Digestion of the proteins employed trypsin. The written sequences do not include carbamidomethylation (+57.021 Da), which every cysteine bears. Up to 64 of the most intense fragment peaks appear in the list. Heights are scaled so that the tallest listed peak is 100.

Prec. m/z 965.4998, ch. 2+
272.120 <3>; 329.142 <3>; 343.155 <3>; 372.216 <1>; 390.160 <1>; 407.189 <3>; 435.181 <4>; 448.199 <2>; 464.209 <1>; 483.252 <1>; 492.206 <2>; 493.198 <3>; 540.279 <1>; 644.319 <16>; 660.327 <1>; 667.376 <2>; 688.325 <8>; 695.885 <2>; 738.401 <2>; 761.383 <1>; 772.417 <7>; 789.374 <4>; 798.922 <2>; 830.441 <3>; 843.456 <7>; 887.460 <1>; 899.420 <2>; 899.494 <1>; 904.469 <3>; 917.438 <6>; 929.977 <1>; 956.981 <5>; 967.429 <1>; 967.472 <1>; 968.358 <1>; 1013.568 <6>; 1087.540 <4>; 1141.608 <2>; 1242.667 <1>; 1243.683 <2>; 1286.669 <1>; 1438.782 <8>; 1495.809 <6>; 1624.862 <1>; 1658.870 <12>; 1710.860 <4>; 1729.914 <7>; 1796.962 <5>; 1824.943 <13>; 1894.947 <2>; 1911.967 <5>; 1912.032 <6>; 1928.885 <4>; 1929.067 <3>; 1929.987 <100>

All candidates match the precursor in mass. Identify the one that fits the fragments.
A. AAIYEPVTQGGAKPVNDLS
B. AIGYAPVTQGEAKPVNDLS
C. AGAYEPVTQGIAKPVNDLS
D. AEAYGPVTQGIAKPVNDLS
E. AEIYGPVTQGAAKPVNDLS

The answer is D, AEAYGPVTQGIAKPVNDLS. The matched b and y ions number 9 for A, 9 for B, 17 for C, 22 for D and 10 for E.

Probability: 0.99
Identified fragments:
mz,ion
448.20,y4
644.32,y6
772.42,y7
843.46,y8
1013.57,y10
1141.61,y11
1242.67,y12
1438.78,y14
1495.81,y15
1658.87,y16
1729.91,y17
929.98,y18²⁺
272.12,b3
435.18,b4
492.21,b5
688.33,b7
789.37,b8
917.44,b9
1087.54,b11
1286.67,b13
798.92,b16²⁺
1824.94,b18
899.42,b9-H2O
904.47,b18-NH3²⁺
407.19,a4
464.21,a5
761.38,a8
956.98,p-NH3²⁺
1929.99,p
329.14,int VND
483.25,int PVTQG